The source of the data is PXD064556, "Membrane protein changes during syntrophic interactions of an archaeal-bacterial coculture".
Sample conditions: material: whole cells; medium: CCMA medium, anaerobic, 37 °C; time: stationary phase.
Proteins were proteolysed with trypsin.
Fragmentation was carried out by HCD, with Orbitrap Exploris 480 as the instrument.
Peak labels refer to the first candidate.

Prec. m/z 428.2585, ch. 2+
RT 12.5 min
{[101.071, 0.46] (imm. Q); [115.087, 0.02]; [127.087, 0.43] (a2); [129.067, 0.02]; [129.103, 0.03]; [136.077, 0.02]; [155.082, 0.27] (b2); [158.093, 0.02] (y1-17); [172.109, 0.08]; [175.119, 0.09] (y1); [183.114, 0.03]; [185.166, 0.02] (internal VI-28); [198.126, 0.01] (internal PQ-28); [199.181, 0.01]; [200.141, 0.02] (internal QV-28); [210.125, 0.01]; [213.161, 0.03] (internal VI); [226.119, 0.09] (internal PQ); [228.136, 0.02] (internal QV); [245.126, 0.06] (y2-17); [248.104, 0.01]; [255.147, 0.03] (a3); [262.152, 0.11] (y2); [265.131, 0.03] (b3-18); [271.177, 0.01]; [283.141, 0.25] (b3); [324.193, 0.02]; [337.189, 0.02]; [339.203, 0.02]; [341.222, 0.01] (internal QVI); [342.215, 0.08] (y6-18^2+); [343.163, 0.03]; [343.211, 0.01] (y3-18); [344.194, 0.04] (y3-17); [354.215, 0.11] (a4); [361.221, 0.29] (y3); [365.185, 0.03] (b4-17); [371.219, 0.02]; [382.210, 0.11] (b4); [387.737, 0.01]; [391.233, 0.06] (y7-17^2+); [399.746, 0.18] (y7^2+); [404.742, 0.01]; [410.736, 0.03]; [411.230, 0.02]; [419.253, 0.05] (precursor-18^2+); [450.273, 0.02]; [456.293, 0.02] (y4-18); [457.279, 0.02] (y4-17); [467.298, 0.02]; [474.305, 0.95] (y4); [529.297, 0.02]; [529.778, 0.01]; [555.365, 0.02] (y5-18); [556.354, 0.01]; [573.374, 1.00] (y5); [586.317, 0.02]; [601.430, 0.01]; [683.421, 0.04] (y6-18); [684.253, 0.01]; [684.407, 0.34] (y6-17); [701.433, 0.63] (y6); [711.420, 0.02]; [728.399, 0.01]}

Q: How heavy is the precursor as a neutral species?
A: 854.502 Da, found by subtracting 1.00728 from the m/z and multiplying the difference by 2.

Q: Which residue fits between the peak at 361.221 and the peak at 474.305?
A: Measured gap 113.084 versus residue mass 113.084: a match to leucine or isoleucine (L/I).

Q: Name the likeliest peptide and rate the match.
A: GPQVIVSR
Match probability: 0.99
Competing matches: n/a

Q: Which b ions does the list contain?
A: b2, b3 and b4.

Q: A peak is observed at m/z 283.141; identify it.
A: mz=283.141; ion=b3; description=the first 3 residues (GPQ), charge 1+

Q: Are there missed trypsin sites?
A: No.

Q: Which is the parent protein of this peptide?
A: Transcription termination/antitermination protein NusA (nusA, Q72EQ9, Nitratidesulfovibrio vulgaris), residues 195 to 202.